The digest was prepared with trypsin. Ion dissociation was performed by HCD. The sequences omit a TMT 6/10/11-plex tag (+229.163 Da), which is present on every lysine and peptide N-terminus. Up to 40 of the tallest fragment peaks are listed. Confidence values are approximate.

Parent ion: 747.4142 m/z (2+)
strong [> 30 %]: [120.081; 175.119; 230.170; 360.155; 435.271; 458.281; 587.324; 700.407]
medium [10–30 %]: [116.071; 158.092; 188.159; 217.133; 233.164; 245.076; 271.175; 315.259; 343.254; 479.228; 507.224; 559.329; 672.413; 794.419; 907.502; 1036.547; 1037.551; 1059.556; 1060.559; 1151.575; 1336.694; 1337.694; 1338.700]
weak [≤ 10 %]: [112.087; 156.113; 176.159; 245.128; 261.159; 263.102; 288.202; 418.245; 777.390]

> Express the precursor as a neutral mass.
Neutral mass: 1492.814 Da; formula: (m/z − 1.00728) × 2.

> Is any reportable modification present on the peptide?
No.

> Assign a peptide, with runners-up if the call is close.
IDELPFDFIR 0.90

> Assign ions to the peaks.
175.119 y1; 288.202 y2; 435.271 y3; 794.419 y6; 907.502 y7; 1036.547 y8; 1151.575 y9; 343.254 b1; 458.281 b2; 587.324 b3; 700.407 b4; 1059.556 b7; 158.092 y1-NH3; 271.175 y2-NH3; 418.245 y3-NH3; 777.390 y6-NH3; 315.259 a1; 559.329 a3; 672.413 a4; 217.133 internal PF-CO; 233.164 internal FI-CO; 245.076 internal DE; 245.128 internal PF; 261.159 internal FI; 263.102 internal FD; 360.155 internal PFD; 507.224 internal PFDF; 112.087 immonium R-NH3; 120.081 immonium F; 230.170 intact tag; 1037.551 y8 isotope; 1060.559 b7 isotope

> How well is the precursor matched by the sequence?
The mass error is +0.7 ppm, as the calculated m/z is 747.4137.

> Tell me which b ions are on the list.
b1, b2, b3, b4 and b7.